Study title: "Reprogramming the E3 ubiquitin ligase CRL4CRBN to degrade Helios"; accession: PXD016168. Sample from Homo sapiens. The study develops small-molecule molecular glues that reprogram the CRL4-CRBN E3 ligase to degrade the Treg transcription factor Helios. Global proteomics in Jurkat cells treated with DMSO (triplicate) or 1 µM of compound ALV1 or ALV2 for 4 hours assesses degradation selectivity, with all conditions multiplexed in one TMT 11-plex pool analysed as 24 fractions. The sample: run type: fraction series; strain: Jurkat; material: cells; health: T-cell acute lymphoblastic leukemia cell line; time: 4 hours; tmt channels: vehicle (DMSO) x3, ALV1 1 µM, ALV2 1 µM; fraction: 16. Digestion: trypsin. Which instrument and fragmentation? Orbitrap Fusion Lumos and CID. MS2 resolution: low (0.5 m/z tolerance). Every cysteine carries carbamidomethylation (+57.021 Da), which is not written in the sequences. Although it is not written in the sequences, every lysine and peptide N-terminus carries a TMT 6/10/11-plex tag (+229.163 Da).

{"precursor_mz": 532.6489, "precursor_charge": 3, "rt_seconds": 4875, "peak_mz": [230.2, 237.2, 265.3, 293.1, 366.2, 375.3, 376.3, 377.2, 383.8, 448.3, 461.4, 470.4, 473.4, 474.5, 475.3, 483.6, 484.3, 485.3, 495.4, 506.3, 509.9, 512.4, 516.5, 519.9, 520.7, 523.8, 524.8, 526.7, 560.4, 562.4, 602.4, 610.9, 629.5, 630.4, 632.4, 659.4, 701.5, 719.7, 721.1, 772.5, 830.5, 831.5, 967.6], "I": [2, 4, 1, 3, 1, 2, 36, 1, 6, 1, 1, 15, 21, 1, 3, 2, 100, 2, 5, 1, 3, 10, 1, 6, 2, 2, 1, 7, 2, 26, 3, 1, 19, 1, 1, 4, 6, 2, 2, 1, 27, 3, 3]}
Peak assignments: y1 = 376.3, y2 = 473.4, y2^2 = 237.2, y4 = 629.5, y5^2 = 383.8, b3 = 602.4, b4 = 701.5, b5 = 830.5, b6 = 967.6, b6^2 = 484.3, b8^2 = 562.4, y3-H2O = 512.4, precursor-H2O^3 = 526.7, y1+i = 377.2, y2+i = 474.5, y4+i = 630.4, b5+i = 831.5
Best hit: WSVVEHVGPK (near certain, 99%)
Mods: only the fixed ones; Elemental formula: C69[13C]8H120N16[15N]2O18; Monoisotopic mass: 1594.9237 Da; Precursor error: +0.7 ppm; Share of listed intensity explained: 80%; Protein's organism: Homo sapiens; Observed mass: 1594.925 Da; Residues whose order the peaks leave open: W1-V3, V7-G8